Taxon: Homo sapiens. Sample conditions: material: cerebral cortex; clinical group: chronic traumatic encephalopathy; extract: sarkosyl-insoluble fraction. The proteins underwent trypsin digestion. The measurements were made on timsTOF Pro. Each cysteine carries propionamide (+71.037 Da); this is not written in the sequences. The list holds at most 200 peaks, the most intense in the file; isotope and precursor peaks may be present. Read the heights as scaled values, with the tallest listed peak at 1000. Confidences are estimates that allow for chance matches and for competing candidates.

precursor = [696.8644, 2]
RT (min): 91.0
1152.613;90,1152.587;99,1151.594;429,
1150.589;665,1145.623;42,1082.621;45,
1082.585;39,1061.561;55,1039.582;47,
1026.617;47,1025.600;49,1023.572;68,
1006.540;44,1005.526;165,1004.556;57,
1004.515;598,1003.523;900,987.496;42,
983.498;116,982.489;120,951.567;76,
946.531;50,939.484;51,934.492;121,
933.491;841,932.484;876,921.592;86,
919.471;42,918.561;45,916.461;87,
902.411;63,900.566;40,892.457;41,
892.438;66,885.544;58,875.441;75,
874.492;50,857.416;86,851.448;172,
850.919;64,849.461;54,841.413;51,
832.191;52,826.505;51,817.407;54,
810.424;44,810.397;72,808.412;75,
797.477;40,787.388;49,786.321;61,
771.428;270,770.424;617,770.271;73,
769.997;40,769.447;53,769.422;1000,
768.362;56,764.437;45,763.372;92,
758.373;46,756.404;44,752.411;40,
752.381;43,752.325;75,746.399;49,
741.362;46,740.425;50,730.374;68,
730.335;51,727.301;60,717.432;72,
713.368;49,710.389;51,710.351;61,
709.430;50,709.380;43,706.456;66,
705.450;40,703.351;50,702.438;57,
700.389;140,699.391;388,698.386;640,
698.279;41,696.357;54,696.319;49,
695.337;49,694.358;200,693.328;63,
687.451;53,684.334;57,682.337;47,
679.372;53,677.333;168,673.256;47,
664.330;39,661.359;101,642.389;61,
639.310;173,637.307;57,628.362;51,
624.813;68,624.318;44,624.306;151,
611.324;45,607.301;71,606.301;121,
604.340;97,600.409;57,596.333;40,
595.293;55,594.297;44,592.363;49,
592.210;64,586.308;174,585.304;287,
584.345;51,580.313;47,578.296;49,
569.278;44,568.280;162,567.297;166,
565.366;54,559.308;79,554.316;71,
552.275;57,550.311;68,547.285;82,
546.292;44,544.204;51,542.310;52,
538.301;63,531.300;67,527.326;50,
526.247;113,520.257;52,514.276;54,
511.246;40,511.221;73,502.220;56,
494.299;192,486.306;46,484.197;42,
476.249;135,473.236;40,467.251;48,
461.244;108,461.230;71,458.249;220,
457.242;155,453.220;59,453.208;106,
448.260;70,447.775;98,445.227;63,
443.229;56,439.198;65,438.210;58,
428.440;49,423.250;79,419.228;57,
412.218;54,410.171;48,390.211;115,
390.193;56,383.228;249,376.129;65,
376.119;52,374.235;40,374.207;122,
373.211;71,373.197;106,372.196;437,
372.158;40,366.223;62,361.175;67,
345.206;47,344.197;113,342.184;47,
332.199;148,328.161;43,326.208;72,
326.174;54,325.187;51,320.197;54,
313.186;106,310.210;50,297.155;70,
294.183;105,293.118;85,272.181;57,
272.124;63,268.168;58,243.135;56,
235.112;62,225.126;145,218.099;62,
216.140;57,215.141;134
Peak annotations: 294.183 is y2, 457.242 is y3, 585.304 is y4, 769.422 is y6, 932.484 is y7, 1003.523 is y8, 1150.589 is y9, 243.135 is b2, 461.244 is b4, 624.306 is b5, 808.412 is b7, 568.280 is y4-NH3, 752.411 is y6-NH3, 567.297 is y9-NH3²⁺, 225.126 is b2-H2O, 372.196 is b3-H2O, 443.229 is b4-H2O, 606.301 is b5-H2O, 677.333 is b6-H2O, 919.471 is b8-NH3, 215.141 is a2, 313.186 is int(ALQ), 332.199 is int(IFA), 419.228 is int(AYAL), 439.198 is int(QYF), 476.249 is int(YALQ), 373.197 is b3-H2O 13C, 569.278 is y4-NH3 13C, 586.308 is y4 13C, 607.301 is b5-H2O 13C, 933.491 is y7 13C, 934.492 is y7 13C2, 1151.594 is y9 13C, 1152.587 is y9 13C2
Peptide: EIFAYALQYFK (confidence 0.99)
Modified residues: none
Monoisotopic mass: 1391.7125 Da
Error: +1.2 ppm
Matched intensity: 39%
Backbone bonds with an ion: 7 of 10
Specificity: one end was not made by the enzyme